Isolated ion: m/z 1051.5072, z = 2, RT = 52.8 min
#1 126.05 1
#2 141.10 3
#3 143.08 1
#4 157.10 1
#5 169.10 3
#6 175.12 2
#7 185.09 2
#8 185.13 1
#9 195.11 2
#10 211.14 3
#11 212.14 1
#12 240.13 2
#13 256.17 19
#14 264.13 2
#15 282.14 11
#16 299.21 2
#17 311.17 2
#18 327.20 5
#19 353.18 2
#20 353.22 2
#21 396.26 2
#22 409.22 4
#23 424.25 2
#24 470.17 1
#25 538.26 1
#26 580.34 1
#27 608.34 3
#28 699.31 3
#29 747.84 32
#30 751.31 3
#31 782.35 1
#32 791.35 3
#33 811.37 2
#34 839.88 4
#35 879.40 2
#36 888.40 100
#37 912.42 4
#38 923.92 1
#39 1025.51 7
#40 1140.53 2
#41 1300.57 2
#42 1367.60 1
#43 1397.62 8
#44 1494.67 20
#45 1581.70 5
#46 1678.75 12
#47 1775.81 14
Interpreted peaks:
y15^2: 888.40
y12^2: 747.84
y12: 1494.67
b3: 256.17
y15: 1775.81
y14: 1678.75
internal-PPS: 282.14
y11: 1397.62
y8: 1025.51
y13: 1581.70
b4: 327.20
y14^2: 839.88
y3: 409.22
y7: 912.42
internal-AP: 169.10
b7: 608.34
y11^2: 699.31
internal-AP-28: 141.10
y13^2: 791.35
internal-PPS-18: 264.13
internal-PP: 195.11
a4: 299.21
internal-APPS: 353.18
internal-PS: 185.09
a5: 396.26
y1: 175.12
y6: 811.37
b5: 424.25
y9: 1140.53
y10: 1300.57
internal-AIAP: 353.22
y15-18^2: 879.40
internal-PS-28: 157.10
internal-AI: 185.13
b2: 143.08
y4: 538.26
y13-18^2: 782.35
y16^2: 923.92
internal-PPC(cam)D: 470.17
a7: 580.34
Call: AAIAPPSPPC(cam)DITC(cam)LESFR
Match confidence: 0.99
Not ruled out: none found
Precursor mass error: +1.2 ppm
Organism: Homo sapiens
Observed mass: 2101.000 Da
Stretches of unproven order: C14-L15, S17-F18

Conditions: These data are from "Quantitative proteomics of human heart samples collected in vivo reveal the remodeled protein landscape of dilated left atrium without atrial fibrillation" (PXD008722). The biological material was derived from Homo sapiens. Sample conditions: material: right atrium biopsy; clinical group: mitral valve regurgitation; fraction: 8. Protease for the digest: trypsin. Fragmentation by HCD; spectra measured on Q Exactive.